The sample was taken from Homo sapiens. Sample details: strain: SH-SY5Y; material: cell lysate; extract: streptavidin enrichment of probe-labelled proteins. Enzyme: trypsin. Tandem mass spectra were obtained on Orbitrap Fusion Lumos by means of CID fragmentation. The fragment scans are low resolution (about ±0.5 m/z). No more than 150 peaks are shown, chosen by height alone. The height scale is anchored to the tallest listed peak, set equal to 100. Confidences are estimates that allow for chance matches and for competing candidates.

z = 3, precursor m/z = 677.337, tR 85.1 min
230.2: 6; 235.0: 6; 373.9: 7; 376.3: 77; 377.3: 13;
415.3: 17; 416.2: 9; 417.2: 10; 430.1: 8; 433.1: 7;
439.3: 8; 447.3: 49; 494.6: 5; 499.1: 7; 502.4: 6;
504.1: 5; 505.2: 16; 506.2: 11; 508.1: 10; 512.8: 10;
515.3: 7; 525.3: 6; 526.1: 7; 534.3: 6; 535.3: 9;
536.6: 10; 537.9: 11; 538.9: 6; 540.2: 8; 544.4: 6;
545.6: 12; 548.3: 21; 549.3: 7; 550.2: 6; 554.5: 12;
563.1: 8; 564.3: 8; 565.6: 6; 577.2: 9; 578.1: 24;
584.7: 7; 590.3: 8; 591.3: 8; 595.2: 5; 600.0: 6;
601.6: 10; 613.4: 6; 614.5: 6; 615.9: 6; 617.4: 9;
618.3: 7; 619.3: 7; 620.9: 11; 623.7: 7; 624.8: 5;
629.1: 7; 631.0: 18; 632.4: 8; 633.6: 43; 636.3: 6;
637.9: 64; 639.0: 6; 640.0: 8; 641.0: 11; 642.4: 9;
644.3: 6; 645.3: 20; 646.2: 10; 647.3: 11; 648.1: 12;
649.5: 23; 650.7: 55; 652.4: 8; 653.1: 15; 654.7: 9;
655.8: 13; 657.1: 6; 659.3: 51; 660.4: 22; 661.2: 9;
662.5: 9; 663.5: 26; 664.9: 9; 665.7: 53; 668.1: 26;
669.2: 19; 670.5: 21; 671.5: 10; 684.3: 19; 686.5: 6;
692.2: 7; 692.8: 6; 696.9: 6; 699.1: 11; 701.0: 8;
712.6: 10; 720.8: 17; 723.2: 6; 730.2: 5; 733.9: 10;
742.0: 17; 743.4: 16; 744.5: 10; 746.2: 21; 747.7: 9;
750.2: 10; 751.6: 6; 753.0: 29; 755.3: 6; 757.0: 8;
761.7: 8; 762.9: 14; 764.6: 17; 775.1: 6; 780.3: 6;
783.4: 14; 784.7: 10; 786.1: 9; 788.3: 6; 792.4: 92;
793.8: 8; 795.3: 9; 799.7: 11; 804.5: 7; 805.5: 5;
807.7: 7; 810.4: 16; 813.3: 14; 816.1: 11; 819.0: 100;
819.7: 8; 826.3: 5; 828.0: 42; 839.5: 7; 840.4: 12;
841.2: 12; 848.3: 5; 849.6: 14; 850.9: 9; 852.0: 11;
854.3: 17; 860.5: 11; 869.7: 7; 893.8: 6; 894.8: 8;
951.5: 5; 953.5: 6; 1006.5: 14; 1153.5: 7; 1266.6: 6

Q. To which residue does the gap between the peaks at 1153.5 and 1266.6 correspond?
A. Measured gap 113.1 versus residue mass 113.1: a match to leucine or isoleucine (L/I).

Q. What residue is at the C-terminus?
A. It is lysine (K).

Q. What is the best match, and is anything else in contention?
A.
1. M(ox)SASDPNSSIFLTDTAK(tmt)	99%

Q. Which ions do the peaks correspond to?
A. [(235.0, "b2+"), (376.3, "y1+"), (377.3, "y1+ 13C"), (447.3, "y2+"), (508.1, "b5+"), (512.8, "y7++"), (548.3, "y3+"), (549.3, "y3+ 13C"), (577.2, "b11++ or a6+"), (633.6, "b12++"), (663.5, "y4+"), (684.3, "b13++"), (742.0, "b14++"), (788.3, "b8-H2O+"), (792.4, "b15++"), (819.0, "b16-H2O++"), (828.0, "b16++"), (860.5, "y6-NH3+"), (1006.5, "b10+"), (1153.5, "b11+"), (1266.6, "b12+")]

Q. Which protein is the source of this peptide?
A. Tryptophan--tRNA ligase, cytoplasmic (WARS1, P23381), residues 350 to 366.

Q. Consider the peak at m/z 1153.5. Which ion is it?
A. The ion at m/z 1153.5 is b11+, corresponding to the first 11 residues (MSASDPNSSIF), charge 1+.

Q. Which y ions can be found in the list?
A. y1, y2, y3, y4 and y7.